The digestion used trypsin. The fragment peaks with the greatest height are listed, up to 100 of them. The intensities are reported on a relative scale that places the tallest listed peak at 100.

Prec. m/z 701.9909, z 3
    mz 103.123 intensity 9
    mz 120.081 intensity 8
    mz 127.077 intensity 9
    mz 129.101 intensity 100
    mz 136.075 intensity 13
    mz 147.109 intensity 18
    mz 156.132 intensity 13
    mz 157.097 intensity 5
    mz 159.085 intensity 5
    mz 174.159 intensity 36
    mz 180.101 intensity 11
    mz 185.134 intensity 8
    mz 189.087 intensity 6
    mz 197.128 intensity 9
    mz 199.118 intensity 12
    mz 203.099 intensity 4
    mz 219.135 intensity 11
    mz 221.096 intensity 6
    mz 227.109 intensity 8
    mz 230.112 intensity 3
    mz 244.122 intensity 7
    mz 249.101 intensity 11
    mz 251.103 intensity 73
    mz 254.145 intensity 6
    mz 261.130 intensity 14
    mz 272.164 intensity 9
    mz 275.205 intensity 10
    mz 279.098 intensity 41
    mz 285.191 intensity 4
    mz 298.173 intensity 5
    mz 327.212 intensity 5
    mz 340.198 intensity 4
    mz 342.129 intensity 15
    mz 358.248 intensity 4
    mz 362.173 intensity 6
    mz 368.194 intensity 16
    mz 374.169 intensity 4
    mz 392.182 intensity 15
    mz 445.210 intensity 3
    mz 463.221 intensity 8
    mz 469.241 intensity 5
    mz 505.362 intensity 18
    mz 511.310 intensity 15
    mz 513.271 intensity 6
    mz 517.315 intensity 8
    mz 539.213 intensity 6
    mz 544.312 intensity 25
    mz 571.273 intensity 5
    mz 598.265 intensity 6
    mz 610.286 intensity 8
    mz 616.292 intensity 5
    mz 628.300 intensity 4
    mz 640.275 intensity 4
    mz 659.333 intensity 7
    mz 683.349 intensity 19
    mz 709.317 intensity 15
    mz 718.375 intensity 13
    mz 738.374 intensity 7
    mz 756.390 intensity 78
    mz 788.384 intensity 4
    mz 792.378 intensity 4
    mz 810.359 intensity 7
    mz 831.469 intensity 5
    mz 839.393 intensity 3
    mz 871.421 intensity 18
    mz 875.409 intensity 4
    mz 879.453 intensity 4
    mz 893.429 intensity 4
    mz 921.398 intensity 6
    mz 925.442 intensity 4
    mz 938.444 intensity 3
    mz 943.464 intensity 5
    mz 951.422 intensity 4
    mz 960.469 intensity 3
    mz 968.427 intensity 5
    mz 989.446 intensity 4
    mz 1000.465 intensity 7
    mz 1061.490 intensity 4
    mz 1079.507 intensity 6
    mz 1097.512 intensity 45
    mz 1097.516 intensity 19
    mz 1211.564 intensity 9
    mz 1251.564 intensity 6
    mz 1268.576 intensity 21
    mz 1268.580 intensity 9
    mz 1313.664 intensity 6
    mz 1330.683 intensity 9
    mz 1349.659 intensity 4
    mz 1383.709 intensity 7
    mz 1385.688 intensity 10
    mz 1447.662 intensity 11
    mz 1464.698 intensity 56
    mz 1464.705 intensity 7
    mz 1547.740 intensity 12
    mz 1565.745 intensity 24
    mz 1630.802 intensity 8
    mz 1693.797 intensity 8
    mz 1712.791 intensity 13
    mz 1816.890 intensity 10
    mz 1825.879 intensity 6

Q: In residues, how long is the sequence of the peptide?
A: Number of residues: 19.

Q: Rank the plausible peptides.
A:
* DYIM[Oxidation]TPVGNPEDPDGPN[Deamidated]KK: strong, 95%

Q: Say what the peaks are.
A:
  275.205 y_2
  544.312 y_5
  659.333 y_6
  756.390 y_7
  871.421 y_8
  1000.465 y_9
  1097.512 y_10
  1211.564 y_11
  1268.576 y_12
  1464.698 y_14
  1565.745 y_15
  1712.791 y_16
  1825.879 y_17
  279.098 b_2
  392.182 b_3
  539.213 b_4
  640.275 b_5
  129.101 y_1-H2O
  738.374 y_7-H2O
  1079.507 y_10-H2O
  1251.564 y_12-NH3
  1349.659 y_13-H2O
  1447.662 y_14-NH3
  1547.740 y_15-H2O
  374.169 b_3-H2O
  875.409 b_8-H2O
  989.446 b_9-H2O
  251.103 a_2
  157.097 internal VG
  197.128 internal PV
  342.129 internal PED
  362.173 internal IM[Oxidation]T
  368.194 internal PVGN
  445.210 internal M[Oxidation]TPV
  610.286 internal PDGPN[Deamidated]K
  136.075 Imm-Y

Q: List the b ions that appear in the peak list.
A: b2, b3, b4 and b5.

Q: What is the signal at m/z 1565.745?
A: m/z 1565.745 is labelled y_15, which refers to the last 15 residues (TPVGNPEDPDGPNKK), charge 1+.

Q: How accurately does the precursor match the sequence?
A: Calc. m/z 701.9895, error +2.0 ppm.

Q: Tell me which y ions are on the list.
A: y2, y5, y6, y7, y8, y9, y10, y11, y12, y14, y15, y16 and y17.